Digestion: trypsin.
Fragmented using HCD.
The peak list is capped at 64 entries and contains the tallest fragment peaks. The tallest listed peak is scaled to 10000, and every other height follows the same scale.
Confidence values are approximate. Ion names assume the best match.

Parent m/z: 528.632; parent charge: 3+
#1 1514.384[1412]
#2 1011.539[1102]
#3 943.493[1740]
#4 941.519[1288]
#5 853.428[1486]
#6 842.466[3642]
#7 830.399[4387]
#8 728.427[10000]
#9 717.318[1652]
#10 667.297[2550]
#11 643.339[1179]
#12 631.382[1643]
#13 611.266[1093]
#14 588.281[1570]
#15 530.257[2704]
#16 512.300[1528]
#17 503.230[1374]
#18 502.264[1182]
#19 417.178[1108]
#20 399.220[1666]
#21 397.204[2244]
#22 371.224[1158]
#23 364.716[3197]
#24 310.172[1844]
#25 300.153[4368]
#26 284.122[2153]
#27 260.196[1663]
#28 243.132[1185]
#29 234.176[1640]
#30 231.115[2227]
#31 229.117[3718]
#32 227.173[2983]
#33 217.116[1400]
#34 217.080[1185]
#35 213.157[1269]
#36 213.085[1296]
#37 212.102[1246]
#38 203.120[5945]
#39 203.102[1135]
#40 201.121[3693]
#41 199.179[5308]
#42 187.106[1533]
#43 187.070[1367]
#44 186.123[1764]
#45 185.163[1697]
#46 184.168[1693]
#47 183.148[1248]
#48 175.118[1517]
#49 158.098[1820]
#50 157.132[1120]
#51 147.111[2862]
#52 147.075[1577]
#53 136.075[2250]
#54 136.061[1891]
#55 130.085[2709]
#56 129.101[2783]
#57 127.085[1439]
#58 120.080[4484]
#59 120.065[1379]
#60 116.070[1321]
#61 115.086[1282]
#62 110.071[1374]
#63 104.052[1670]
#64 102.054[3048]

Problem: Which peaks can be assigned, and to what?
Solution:
ion	m/z
y(1) +K	147.111
y(2) +L	260.196
y(6)	631.382
y(7) +P	728.427
y(7)++	364.716
y(8) +N	842.466
y(9) +V	941.519
b(2) +MV	231.115
b(5) +LDA	530.257
b(6) +L	643.339
y(1)-H2O	129.101
y(1)-NH3	130.085
a(2)	203.120
a(5)	502.264
internal LDA	300.153
internal TGVL	371.224
internal VLDA	399.220
M immonium	104.052

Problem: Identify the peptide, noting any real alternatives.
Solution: MVLDALVNPNTGVLK
Estimated probability: 99%

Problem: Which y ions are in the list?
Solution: y1, y2, y6, y7, y8 and y9.

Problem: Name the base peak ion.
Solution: Ion: y(7). m/z: 728.427. Corresponds to the last 7 residues (PNTGVLK), charge 1+.

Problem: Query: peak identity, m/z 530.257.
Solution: Assignment for m/z 530.257: b(5), i.e. the first 5 residues (MVLDA), charge 1+.